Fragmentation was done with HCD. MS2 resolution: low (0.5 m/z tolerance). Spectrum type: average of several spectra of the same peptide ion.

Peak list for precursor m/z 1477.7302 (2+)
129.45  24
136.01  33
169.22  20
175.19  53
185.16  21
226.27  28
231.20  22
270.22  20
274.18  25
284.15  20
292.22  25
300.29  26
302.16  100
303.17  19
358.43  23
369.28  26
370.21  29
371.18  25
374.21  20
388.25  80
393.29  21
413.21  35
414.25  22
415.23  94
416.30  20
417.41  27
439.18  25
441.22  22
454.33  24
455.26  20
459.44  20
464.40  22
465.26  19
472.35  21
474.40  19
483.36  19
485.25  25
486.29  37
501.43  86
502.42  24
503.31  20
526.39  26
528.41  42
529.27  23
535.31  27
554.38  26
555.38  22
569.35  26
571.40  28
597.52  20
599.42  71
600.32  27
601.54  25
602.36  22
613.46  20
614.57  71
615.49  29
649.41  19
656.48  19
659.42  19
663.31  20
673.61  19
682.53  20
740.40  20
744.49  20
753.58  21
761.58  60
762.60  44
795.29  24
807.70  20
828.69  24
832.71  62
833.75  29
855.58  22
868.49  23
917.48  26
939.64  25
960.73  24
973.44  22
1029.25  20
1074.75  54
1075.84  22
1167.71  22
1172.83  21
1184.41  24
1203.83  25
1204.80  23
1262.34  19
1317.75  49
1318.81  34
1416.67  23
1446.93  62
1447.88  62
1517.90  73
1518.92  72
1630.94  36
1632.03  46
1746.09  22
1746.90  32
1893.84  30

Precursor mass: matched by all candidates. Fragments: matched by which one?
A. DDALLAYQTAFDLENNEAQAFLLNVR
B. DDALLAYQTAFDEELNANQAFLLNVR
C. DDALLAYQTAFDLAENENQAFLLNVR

C fits best.

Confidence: very strong
Ions assigned: [(175.19, "y1"), (388.25, "y3"), (501.43, "y4"), (614.57, "y5"), (761.58, "y6"), (832.71, "y7"), (960.73, "y8"), (1074.75, "y9"), (1203.83, "y10"), (1317.75, "y11"), (1446.93, "y12"), (1517.90, "y13"), (1630.94, "y14"), (1746.09, "y15"), (231.20, "b2"), (302.16, "b3"), (415.23, "b4"), (528.41, "b5"), (599.42, "b6"), (483.36, "y4-H2O"), (597.52, "y5-NH3"), (284.15, "b3-H2O"), (744.49, "b7-H2O"), (274.18, "a3"), (571.40, "a6"), (136.01, "imm. Y"), (416.30, "b4 M+1"), (502.42, "y4 M+1"), (600.32, "b6 M+1"), (615.49, "y5 M+1"), (833.75, "y7 M+1"), (1075.84, "y9 M+1"), (1204.80, "y10 M+1"), (1318.81, "y11 M+1"), (1447.88, "y12 M+1"), (1518.92, "y13 M+1"), (1632.03, "y14 M+1")]